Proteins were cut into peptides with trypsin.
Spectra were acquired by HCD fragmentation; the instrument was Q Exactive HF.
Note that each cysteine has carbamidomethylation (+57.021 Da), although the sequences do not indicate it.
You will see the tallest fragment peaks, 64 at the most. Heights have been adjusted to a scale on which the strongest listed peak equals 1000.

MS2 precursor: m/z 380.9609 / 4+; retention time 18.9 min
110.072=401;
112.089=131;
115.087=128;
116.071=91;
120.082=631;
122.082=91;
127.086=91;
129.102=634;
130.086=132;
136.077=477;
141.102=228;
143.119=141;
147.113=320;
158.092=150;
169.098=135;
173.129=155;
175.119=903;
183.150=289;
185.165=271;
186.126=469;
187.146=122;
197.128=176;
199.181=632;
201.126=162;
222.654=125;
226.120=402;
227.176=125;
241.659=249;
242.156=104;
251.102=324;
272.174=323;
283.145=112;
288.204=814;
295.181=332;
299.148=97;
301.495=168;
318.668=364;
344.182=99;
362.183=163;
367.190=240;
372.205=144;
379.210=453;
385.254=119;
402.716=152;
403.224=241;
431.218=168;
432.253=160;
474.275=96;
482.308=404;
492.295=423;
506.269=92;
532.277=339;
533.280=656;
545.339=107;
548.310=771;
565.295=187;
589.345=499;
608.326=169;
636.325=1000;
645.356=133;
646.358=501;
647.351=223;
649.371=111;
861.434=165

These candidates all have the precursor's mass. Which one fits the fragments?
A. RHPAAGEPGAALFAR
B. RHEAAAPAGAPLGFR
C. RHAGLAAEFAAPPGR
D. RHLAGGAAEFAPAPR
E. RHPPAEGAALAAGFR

Final answer: B, RHEAAAPAGAPLGFR. b and y ions matched in the spectrum: 1 for A, 13 for B, 1 for C, 2 for D and 2 for E.

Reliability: 0.99
Interpreted peaks: b6+ (636.325), y1+ (175.119), Imm-F (120.082), y5+ (589.345), y3+ (379.210), y4+ (492.295), PAG internal (226.120), Imm-H (110.072), b6++ (318.668), y5++ (295.181), b7++ (367.190), b5+ (565.295), a6+ (608.326), b9++ (431.218), b9+ (861.434), y3-NH3+ (362.183), b8++ (402.716), y1-NH3+ (158.092), Imm-R-NH3 (112.089), b5++ (283.145), b11-H2O++ (506.269)